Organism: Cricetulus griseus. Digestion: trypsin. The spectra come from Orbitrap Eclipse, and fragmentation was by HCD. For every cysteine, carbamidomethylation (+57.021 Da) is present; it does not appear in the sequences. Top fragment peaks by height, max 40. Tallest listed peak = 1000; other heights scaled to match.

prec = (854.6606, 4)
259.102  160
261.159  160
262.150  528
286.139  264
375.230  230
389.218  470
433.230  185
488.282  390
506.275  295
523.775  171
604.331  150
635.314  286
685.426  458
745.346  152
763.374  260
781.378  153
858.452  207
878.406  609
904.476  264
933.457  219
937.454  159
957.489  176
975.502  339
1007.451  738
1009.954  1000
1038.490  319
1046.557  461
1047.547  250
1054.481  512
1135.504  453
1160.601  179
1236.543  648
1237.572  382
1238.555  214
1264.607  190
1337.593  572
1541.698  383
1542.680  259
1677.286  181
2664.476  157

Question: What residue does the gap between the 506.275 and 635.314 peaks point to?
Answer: Gap of 129.039 observed, consistent with residue mass 129.043 for glutamate (E).

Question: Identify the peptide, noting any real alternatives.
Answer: LFQVSTLDAALSGNLSGAEGFTTQEDQEMLSR, probability 99%

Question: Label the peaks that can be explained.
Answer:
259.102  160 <int. SGN>
261.159  160 <b2>
262.150  528 <y2>
286.139  264 <?>
375.230  230 <y3>
389.218  470 <b3>
433.230  185 <?>
488.282  390 <b4>
506.275  295 <y4>
523.775  171 <?>
604.331  150 <?>
635.314  286 <y5>
685.426  458 <?>
745.346  152 <?>
763.374  260 <y6>
781.378  153 <?>
858.452  207 <?>
878.406  609 <y7>
904.476  264 <b8>
933.457  219 <?>
937.454  159 <?>
957.489  176 <b9-H2O>
975.502  339 <b9>
1007.451  738 <y8>
1009.954  1000 <?>
1038.490  319 <?>
1046.557  461 <b10>
1047.547  250 <?>
1054.481  512 <?>
1135.504  453 <y9>
1160.601  179 <?>
1236.543  648 <y10>
1237.572  382 <?>
1238.555  214 <?>
1264.607  190 <?>
1337.593  572 <y11>
1541.698  383 <y13>
1542.680  259 <?>
1677.286  181 <?>
2664.476  157 <?>

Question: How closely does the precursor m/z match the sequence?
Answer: The calculated m/z comes out at 854.6635, for an error of -3.4 ppm.

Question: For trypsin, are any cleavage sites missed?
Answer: Missed sites: 0.

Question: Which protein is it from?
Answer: DNA replication licensing factor MCM5 (Mcm5, A0A9J7FTT2), residues 678 to 709.

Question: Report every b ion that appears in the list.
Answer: b2, b3, b4, b8, b9 and b10.